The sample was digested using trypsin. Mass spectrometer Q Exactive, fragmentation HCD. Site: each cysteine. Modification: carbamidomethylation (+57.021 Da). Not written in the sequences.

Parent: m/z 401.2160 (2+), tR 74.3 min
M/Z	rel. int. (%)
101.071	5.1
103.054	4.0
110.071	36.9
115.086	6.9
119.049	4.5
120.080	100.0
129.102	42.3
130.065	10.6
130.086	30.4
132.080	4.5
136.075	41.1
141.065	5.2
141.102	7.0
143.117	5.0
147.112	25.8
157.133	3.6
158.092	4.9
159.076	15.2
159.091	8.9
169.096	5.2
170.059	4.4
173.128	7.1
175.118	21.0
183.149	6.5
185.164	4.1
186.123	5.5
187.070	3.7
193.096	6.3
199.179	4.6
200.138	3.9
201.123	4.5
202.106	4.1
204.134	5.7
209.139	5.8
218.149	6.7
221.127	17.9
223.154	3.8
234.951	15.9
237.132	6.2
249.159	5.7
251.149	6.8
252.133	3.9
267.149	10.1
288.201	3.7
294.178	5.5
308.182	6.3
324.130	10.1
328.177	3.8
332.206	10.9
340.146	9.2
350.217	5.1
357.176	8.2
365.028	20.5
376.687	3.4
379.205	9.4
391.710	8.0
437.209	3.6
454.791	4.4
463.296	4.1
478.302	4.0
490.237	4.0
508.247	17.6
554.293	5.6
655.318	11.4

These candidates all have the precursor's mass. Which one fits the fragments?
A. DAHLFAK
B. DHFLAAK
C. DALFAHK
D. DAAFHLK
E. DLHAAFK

A

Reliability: good
Labelled peaks:
110.071: H immonium
120.080: F immonium
129.102: y1-H2O
130.086: y1-NH3
147.112: y1
159.076: a2
187.070: b2
200.138: y2-H2O
201.123: y2-NH3
218.149: y2
308.182: y5(2+)
324.130: b3
437.209: b4
478.302: y4
655.318: b6